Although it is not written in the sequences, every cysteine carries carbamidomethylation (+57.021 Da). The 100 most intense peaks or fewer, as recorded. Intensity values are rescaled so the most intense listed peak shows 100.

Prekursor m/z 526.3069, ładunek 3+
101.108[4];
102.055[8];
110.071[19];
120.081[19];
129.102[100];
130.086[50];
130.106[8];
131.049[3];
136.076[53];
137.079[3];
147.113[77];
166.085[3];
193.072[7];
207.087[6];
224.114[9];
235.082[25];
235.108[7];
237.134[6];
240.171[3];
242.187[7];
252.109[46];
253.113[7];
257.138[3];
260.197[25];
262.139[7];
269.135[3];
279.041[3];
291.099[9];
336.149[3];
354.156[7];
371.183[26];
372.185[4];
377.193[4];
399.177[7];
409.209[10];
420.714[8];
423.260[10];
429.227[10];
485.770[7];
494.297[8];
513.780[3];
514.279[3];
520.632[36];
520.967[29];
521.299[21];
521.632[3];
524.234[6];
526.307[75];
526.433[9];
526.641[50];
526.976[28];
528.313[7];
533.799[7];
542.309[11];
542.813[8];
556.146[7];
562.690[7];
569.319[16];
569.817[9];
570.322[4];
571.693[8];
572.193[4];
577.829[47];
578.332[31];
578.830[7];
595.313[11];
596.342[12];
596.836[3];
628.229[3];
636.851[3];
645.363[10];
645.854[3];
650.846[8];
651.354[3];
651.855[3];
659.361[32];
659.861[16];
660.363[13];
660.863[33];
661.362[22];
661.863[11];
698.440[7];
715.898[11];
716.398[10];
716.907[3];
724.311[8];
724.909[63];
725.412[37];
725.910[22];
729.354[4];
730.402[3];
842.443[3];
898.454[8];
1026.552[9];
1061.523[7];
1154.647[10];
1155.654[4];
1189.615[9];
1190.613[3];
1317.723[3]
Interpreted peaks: y1 = 147.113, y2 = 260.197, y3 = 423.260, y4 = 494.297, y10^2+ = 596.342, y11^2+ = 660.863, y12^2+ = 724.909, b2^2+ = 129.102, b7^2+ = 429.227, b8^2+ = 485.770, b9^2+ = 542.309, b10 = 1154.647, b10^2+ = 577.829, b11 = 1317.723, b11^2+ = 659.361, b12^2+ = 715.898, y1-17 = 130.086, y2-18 = 242.187, b2-17 = 240.171, b7-17^2+ = 420.714, b9-17^2+ = 533.799, b10-17^2+ = 569.319, b11-17^2+ = 650.846, a1 = 101.108, prec-17^3+ = 520.632, prec^3+ = 526.307, int. AY = 235.108, imm. E = 102.055, imm. Y = 136.076, imm. Y M+1 = 137.079, prec-17^3+ M+1 = 520.967, prec-17^3+ M+2 = 521.299, prec-17^3+ M+3 = 521.632, prec^3+ M+1 = 526.641, prec^3+ M+2 = 526.976, b9^2+ M+1 = 542.813, b10-17^2+ M+1 = 569.817, b10-17^2+ M+2 = 570.322, b10^2+ M+1 = 578.332, b10^2+ M+2 = 578.830, b11^2+ M+1 = 659.861, b11^2+ M+2 = 660.363, y11^2+ M+1 = 661.362, y11^2+ M+2 = 661.863, b12^2+ M+1 = 716.398, y12^2+ M+1 = 725.412, y12^2+ M+2 = 725.910, b10 M+1 = 1155.654
Proposed sequence: KKEERADLIAYLK (0.99)
Mods: none
Precursor mass error: +0.3 ppm
Bonds covered: 9 of 12
Protein match: Cytochrome c (CYCS, P99999)
Protein positions: 88-100
Order taken from the database: E4-D7

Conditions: The analysed material came from Homo sapiens. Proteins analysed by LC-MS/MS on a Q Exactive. Conditions of this sample: method: Q Exactive, LC-MS/MS. Protein cleavage by trypsin. Fragmentation mode: HCD.